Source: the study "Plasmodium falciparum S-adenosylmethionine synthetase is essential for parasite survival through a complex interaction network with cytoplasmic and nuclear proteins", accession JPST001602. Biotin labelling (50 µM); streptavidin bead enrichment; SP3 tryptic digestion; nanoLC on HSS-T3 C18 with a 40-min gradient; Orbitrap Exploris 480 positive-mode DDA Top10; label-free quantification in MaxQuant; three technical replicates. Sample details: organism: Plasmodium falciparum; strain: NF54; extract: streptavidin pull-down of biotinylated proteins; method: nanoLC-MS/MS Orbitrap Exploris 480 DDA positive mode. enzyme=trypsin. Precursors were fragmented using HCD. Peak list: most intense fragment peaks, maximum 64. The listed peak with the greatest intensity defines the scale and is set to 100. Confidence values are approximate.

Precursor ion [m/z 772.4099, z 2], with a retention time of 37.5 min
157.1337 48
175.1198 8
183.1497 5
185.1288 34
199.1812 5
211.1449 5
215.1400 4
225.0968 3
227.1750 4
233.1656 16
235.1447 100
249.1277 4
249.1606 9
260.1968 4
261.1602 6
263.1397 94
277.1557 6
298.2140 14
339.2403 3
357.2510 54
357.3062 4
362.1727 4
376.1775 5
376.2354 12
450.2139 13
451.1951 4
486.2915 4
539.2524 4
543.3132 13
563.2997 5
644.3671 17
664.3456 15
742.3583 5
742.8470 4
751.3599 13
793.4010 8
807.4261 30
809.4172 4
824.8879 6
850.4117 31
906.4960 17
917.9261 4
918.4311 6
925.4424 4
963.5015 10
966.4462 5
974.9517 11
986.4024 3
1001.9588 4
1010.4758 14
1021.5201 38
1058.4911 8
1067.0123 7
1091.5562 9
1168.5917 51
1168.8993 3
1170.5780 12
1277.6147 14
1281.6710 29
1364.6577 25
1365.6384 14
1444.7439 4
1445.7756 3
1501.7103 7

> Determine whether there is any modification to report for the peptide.
No reportable modification.

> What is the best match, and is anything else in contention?
VYLFDVYTGEPLK
Estimated probability: 99%

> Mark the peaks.
* 183.1497 = PL-CO internal
* 211.1449 = PL internal
* 233.1656 = LF-CO internal
* 235.1447 = a2
* 249.1606 = YL-CO internal
* 260.1968 = y2
* 261.1602 = LF internal
* 263.1397 = b2
* 277.1557 = YL internal
* 339.2403 = y3-H2O
* 357.2510 = y3
* 362.1727 = FDV internal
* 486.2915 = y4
* 539.2524 = YLFD internal
* 543.3132 = y5
* 644.3671 = y6
* 807.4261 = y7
* 906.4960 = y8
* 1021.5201 = y9
* 1168.5917 = y10
* 1281.6710 = y11
* 1444.7439 = y12

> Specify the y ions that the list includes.
y2, y3, y4, y5, y6, y7, y8, y9, y10, y11 and y12.

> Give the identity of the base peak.
Ion: a2. m/z: 235.1447. Corresponds to the first 2 residues (VY), charge 1+, minus CO.

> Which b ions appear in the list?
b2.